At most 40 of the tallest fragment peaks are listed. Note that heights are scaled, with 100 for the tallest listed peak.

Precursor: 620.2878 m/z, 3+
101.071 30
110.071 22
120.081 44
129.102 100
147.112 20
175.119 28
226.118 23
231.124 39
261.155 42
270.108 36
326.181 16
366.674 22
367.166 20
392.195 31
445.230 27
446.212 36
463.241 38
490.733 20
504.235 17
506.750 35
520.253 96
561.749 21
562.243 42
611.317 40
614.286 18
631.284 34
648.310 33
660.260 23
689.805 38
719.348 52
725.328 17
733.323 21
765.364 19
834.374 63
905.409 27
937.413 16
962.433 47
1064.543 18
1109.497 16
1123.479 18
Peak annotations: a_1 = 101.071, imm H = 110.071, imm F = 120.081, y_1-H2O = 129.102, y_1 = 147.112, y_2 = 261.155, internal-PGD = 270.108, b_3-H2O = 326.181, b_7-H2O 2+ = 366.674, b_7-NH3 2+ = 367.166, y_3 = 392.195, b_10-H2O 2+ = 504.235, y_5 = 520.253, b_11-H2O 2+ = 561.749, b_11-NH3 2+ = 562.243, prec-H2O 3+ = 614.286, y_6-NH3 = 631.284, y_6 = 648.310, y_14 2+ = 689.805, y_7 = 719.348, b_15-H2O 2+ = 725.328, b_7-NH3 = 733.323, y_8 = 834.374, y_9 = 905.409, b_9-NH3 = 937.413, y_10 = 962.433, y_11 = 1109.497, b_11-NH3 = 1123.479
Best candidate: QSKHPGDFGADAQGAMNK
Conf.: 0.99
PTMs: none; Calculated monoisotopic mass: 1857.8428 Da; Backbone bonds with an ion: 11 of 17; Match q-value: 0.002; Organism: Homo sapiens; Measured neutral mass: 1857.842 Da; Stretches of unproven order: Q1-H4, P5-D7, G14-A15

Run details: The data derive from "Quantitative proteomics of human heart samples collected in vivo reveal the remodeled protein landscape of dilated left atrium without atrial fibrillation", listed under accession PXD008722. This sample is of Homo sapiens origin. The sample: material: right atrium biopsy; clinical group: mitral valve regurgitation; fraction: 12. The digest was prepared with trypsin. Spectra were recorded on Q Exactive using HCD fragmentation.